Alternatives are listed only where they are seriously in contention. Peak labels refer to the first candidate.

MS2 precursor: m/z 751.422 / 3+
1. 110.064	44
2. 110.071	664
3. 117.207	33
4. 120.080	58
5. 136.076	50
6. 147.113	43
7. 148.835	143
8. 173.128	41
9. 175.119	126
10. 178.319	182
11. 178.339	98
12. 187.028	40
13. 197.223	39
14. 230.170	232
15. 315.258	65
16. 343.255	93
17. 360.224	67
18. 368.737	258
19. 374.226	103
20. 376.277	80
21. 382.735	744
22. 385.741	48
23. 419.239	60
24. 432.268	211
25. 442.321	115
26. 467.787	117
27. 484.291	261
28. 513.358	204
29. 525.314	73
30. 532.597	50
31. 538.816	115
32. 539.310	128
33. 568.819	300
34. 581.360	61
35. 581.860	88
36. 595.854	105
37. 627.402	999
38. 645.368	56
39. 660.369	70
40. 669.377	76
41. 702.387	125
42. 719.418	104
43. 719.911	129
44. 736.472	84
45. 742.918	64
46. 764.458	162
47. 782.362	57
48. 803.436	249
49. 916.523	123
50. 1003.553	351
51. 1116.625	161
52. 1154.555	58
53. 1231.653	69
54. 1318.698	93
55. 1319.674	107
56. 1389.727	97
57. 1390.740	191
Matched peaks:
175.12	y1+ +R
645.37	y6+
702.39	y7+ +G
803.44	y8+ +T
916.52	y9+ +L
1003.55	y10+ +S
1116.63	y11+ +I
1231.65	y12+ +D
1318.70	y13+ +S
1389.73	y14+ +A
343.26	b1+ +[+229.1629]-L
442.32	b2+ +V
513.36	b3+ +A
627.40	b4+ +N
764.46	b5+ +H
382.74	b5++
432.27	b6++ +V
467.79	b7++ +A
568.82	b9++ +SD
484.29	y4-NH3+
374.23	b5-NH3++
660.37	b11-NH3++
315.26	a1+
110.07	imm H
230.17	intact tag
Shortlist:
1. [+229.1629]-LVANHVASDISLTGGSVVQR (0.99)
Mods: a TMT 6/10/11-plex tag on the N-terminus | Calculated mass: 2251.2487 Da | Matched intensity: 68% | Bond coverage: 15 of 19 | Source protein: Protein sel-1 homolog 1 (SEL1L, Q9UBV2) | Residues: 320-339 | Organism: Homo sapiens

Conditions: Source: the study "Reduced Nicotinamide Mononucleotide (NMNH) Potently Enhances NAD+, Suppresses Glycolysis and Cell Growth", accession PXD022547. Derived from Homo sapiens. Sample conditions: material: cultured cells. Peptides were produced with trypsin as the protease. Fragment spectra were generated by HCD and measured on Orbitrap Fusion Lumos.